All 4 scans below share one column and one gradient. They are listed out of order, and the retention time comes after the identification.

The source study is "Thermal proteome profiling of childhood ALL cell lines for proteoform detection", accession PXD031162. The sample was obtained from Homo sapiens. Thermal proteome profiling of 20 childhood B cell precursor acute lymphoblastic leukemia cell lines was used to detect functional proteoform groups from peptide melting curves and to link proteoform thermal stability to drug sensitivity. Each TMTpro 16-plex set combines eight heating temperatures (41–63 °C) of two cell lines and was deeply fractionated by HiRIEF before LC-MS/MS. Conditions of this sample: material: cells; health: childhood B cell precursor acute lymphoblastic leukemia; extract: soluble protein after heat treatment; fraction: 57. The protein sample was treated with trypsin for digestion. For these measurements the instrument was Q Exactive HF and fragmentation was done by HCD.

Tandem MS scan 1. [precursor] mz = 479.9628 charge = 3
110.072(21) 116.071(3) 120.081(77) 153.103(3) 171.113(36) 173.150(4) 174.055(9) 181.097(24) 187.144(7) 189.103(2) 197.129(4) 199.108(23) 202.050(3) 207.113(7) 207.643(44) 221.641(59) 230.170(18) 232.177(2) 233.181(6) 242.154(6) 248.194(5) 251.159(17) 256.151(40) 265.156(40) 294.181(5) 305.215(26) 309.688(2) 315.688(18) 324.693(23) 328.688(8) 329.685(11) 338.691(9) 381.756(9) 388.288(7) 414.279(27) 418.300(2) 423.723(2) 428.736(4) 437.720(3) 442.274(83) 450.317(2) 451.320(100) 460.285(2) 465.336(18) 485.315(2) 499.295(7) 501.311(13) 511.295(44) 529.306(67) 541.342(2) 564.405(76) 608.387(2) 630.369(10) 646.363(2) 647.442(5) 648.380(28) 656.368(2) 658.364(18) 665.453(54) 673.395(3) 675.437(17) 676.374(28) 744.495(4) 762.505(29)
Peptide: [+304.2071]-HSFPTLK[+304.2071]
Certainty: 0.98
Ions assigned: immonium H 110.072, immonium F 120.081, internal-PT-CO 171.113, internal-PT-H2O 181.097, internal-PT 199.108, b1++ 221.641, b2-H2O++ 256.151, b2++ 265.156, tag ion 305.215, b3-H2O++ 329.685, b3++ 338.691, y4++ 381.756, a1 414.279, b5-H2O++ 428.736, b1 442.274, y1 451.320, a2 501.311, b2-H2O 511.295, b2 529.306, y2 564.405, y3-H2O 647.442, a3 648.380, b3-H2O 658.364, y3 665.453, b3 676.374, y4-H2O 744.495, y4 762.505
tR = 30.8 min

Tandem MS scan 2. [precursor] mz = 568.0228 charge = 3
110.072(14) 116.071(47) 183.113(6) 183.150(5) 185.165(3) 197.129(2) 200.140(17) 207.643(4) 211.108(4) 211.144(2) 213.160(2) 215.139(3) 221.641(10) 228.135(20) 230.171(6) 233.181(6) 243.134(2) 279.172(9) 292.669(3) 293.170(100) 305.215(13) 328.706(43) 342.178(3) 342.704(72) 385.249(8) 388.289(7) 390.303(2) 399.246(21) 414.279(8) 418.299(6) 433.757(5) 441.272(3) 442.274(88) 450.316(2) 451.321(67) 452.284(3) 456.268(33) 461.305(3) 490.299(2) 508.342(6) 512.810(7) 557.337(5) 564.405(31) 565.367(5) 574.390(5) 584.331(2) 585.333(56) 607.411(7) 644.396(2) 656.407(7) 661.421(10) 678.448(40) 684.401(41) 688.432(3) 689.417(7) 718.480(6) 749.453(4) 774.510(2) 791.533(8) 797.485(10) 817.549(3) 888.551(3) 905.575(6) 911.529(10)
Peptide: [+304.2071]-HE[+14.0157]VININLK[+304.2071]
Certainty: 0.90
Ions assigned: immonium H 110.072, internal-VI-CO 185.165, internal-IN-CO 200.140, internal-VI 213.160, internal-E[+14.0157]V-CO 215.139, b1++ 221.641, internal-IN 228.135, internal-E[+14.0157]V 243.134, b2++ 293.170, tag ion 305.215, internal-NIN 342.178, b3++ 342.704, b4++ 399.246, a1 414.279, b1 442.274, y1 451.321, b5++ 456.268, b6++ 512.810, a2 557.337, y2 564.405, b2 585.333, a3 656.407, y3-NH3 661.421, y3 678.448, b3 684.401, y4-NH3 774.510, y4 791.533, b4 797.485, y5-NH3 888.551, y5 905.575, b5 911.529
tR = 38.9 min

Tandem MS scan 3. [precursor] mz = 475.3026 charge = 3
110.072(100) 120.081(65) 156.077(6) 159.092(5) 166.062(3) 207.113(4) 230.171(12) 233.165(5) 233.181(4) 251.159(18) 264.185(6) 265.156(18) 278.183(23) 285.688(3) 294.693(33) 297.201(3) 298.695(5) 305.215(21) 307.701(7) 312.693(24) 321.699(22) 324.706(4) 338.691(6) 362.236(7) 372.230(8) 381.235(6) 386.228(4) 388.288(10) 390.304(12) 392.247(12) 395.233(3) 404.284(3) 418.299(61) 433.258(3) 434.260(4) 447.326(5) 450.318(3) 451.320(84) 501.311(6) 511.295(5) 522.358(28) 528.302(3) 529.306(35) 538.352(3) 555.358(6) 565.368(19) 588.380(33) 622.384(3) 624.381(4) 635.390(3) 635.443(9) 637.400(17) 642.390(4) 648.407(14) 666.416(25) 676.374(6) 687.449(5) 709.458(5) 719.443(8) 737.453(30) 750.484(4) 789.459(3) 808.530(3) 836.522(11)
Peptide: [+304.2071]-LFTAVHK[+304.2071]
Certainty: 0.99
Ions assigned: immonium H 110.072, immonium F 120.081, y2++ 294.693, tag ion 305.215, a1 390.304, b1 418.299, y1 451.320, b2 565.368, y2 588.380, b3-H2O 648.407, b3 666.416, y3 687.449, a4 709.458, b4-H2O 719.443, b4 737.453, a5 808.530, b5 836.522
tR = 35.7 min

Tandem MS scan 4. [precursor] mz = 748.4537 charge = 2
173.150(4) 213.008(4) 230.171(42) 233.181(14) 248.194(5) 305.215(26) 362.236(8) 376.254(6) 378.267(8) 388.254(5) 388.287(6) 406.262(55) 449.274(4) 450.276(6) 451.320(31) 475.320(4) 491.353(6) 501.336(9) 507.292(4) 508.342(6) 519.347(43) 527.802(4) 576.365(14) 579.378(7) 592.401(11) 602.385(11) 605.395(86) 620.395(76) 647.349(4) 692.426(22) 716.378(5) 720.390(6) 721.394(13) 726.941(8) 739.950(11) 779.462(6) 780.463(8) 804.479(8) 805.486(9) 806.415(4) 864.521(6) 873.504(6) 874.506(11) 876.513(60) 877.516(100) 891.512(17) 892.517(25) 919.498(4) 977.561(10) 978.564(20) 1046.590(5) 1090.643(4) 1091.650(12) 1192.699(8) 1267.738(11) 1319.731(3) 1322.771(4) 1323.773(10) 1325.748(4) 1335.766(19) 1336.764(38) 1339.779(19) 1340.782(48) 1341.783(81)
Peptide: [+304.2071]-TLTPSSPGK[+304.2071]
Certainty: 0.99
Ions assigned: tag ion 305.215, a1 378.267, b1 406.262, y1 451.320, a2 491.353, b2-H2O 501.336, y2 508.342, b2 519.347, a3 592.401, b3-H2O 602.385, y3 605.395, b3 620.395, y4 692.426, y5 779.462, b5 804.479, b6-H2O 873.504, y6 876.513, b6 891.512, y7 977.561, y8 1090.643
tR = 29.5 min